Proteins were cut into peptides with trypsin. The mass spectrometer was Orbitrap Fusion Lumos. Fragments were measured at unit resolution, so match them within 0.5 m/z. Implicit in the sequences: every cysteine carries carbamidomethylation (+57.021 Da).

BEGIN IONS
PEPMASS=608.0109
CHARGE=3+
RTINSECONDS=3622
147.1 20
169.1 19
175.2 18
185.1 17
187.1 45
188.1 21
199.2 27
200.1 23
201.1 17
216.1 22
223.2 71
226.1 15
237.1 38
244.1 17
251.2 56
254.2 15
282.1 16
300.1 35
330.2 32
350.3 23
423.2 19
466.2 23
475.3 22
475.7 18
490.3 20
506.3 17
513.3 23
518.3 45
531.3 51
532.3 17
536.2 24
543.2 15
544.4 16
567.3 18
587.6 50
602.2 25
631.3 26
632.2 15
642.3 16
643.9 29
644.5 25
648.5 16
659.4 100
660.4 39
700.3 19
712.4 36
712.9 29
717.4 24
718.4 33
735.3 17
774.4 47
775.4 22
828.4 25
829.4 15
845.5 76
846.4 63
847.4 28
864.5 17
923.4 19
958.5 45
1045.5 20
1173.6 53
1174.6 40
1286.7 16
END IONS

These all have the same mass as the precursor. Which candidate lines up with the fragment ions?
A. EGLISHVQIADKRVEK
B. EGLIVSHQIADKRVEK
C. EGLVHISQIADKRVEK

C, that is, EGLVHISQIADKRVEK. b and y ions matched in the spectrum: 13 for A, 13 for B and 19 for C.

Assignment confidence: 0.99
Ions assigned: 147.1 -> y1+, 531.3 -> y4+, 659.4 -> y5+, 330.2 -> y5++, 774.4 -> y6+, 845.5 -> y7+, 423.2 -> y7++, 958.5 -> y8+, 1173.6 -> y10+, 587.6 -> y10++, 1286.7 -> y11+, 643.9 -> y11++, 712.4 -> y12++, 475.3 -> y12+++, 187.1 -> b2+, 300.1 -> b3+, 536.2 -> b5+, 864.5 -> b8+, 513.3 -> y4-H2O+, 828.4 -> y7-NH3+, 169.1 -> b2-H2O+, 282.1 -> b3-H2O+, 518.3 -> b5-H2O+, 631.3 -> b6-H2O+, 718.4 -> b7-H2O+, 602.2 -> parent-H2O+++, 532.3 -> y4+ M+1, 660.4 -> y5+ M+1, 775.4 -> y6+ M+1, 829.4 -> y7-NH3+ M+1, 1174.6 -> y10+ M+1